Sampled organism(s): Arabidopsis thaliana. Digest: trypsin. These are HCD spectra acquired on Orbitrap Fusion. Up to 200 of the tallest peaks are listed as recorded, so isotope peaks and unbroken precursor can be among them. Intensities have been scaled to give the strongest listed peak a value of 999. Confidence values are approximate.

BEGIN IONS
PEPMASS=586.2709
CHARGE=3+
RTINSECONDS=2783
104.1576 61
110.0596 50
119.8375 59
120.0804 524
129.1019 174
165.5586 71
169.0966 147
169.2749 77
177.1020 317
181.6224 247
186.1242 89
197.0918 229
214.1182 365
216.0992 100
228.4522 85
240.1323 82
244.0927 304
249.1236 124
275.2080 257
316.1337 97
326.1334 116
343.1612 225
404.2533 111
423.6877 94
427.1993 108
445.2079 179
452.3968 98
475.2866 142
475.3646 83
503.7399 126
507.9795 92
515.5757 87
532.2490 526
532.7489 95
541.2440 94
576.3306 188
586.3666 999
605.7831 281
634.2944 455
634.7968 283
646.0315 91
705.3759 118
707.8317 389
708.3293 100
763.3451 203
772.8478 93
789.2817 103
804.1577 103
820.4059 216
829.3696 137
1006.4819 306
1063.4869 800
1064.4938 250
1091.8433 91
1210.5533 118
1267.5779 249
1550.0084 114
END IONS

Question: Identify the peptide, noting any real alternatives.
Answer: VNEFGFGGEDETAEKK
How sure: near certain

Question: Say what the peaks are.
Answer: 120.0804 imm F, 129.1019 y1-H2O, 186.1242 a2, 197.0918 b2-NH3, 214.1182 b2, 216.0992 NE-CO internal, 244.0927 NE internal, 275.2080 y2, 326.1334 b3-NH3, 343.1612 b3, 404.2533 y3, 475.2866 y4, 503.7399 y9^2+, 532.2490 y10^2+, 532.7489 y10^2+ isotope, 576.3306 y5, 605.7831 y11^2+, 634.2944 y12^2+, 634.7968 y12^2+ isotope, 705.3759 y6, 707.8317 y13^2+, 708.3293 y13^2+ isotope, 763.3451 y14-H2O^2+, 820.4059 y7, 829.3696 y15^2+, 1006.4819 y9, 1063.4869 y10, 1064.4938 y10 isotope, 1210.5533 y11, 1267.5779 y12

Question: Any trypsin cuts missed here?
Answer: The sequence shows 1: after K15.

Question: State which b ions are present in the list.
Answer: b2 and b3.

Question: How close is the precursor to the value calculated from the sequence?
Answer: Theory gives m/z 586.2723; the error is then -2.4 ppm.

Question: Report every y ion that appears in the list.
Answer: y2, y3, y4, y5, y6, y7, y9, y10, y11, y12, y13 and y15.